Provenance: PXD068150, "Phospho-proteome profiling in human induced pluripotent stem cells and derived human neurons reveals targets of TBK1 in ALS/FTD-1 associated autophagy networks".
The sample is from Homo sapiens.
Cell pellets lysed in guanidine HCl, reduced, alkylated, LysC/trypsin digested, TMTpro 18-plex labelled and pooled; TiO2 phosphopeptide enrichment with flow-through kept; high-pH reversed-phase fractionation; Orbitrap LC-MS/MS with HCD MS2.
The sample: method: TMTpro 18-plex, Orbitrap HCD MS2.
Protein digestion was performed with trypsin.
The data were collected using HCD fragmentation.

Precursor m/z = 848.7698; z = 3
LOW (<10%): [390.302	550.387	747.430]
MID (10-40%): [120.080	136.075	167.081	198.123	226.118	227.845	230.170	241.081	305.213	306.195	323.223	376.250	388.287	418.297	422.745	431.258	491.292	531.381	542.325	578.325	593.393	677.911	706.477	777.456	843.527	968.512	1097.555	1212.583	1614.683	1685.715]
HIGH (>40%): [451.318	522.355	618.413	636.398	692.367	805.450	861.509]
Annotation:
451.318 → y1
522.355 → y2
593.393 → y3
706.477 → y4
418.297 → b1
531.381 → b2
618.413 → b3
843.527 → b5
390.302 → a1
305.213 → whole tag
Interpretation: (+304.21)-LLSPQM(+15.99)SGEEEDSDLAAK(+304.21) (confidence 0.90)
Modifications: a TMTpro tag on the N-terminus, oxidation on M6 and a TMTpro tag on K18
Elemental formula: C95[13C]14H180N22[15N]4O40S
Calculated monoisotopic mass: 2543.2922 Da
Intensity explained: 36%
Bond coverage: 8 of 17
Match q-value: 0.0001
Measured neutral mass: 2543.288 Da
Order not fixed by the main ion series: P4-Q5, M6-D14